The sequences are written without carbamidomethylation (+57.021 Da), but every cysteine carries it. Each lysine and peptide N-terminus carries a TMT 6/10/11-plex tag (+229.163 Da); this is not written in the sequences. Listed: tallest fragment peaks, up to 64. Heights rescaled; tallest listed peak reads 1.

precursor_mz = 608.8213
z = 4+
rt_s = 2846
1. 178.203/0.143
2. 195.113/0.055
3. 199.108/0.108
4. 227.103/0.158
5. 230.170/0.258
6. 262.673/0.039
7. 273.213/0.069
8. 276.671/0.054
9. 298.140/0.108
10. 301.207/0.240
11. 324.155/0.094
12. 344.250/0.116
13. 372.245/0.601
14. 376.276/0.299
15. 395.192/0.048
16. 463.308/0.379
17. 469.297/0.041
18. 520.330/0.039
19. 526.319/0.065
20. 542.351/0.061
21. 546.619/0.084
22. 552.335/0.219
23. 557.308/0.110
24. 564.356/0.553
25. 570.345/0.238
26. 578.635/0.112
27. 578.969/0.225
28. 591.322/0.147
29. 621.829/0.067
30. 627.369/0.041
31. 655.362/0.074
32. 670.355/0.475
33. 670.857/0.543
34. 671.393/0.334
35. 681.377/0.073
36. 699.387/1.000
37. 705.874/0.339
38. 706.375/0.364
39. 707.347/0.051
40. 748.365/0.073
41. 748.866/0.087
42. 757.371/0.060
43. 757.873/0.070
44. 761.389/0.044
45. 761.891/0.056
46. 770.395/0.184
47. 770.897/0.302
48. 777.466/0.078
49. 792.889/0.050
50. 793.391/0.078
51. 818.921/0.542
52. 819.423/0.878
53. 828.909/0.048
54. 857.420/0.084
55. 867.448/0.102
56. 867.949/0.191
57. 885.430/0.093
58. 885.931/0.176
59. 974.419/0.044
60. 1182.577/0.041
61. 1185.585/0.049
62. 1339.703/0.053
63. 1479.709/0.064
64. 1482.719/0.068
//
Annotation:
376.276	y1 +K
463.308	y2 +S
564.356	y3 +T
777.466	y6 +GGV
621.829	y11^2
1339.703	y12 +P
670.355	y12^2
705.874	y13^2 +A
770.395	y14^2 +E
818.921	y15^2 +P
867.448	y16^2 +P
301.207	b1 +A
372.245	b2 +A
469.297	b3 +P
570.345	b4 +T
699.387	b5 +E
761.389	y14-18^2
552.335	b4-18
681.377	b5-18
273.213	a1
344.250	a2
542.351	a4
671.393	a5
195.113	int PP
199.108	int PT
227.103	int EP
298.140	int PEA
324.155	int EPP
395.192	int PPEA
230.170	cleaved tag
670.857	y12^2 13C
706.375	y13^2 13C
761.891	y14-18^2 13C
770.897	y14^2 13C
819.423	y15^2 13C
867.949	y16^2 13C
Best hit: AAPTEPPEAPEATAAGGVTSK plus a sodium ion in place of a proton (+21.982 Da), site not determined [0.90]
Protein: Triokinase/FMN cyclase (Tkfc, Q8VC30)
Residues: 352-372

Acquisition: Source organism: Mus musculus. Conditions of this sample: run type: fraction series; material: liver; genotype: Hlcs floxed; time: 24 h fasted; tmt mix: eGFP-injected control and iCre-injected Hlcs liver knockout; fraction: 19. The digestion used trypsin. Precursors were fragmented using HCD; instrument: Orbitrap Fusion Lumos.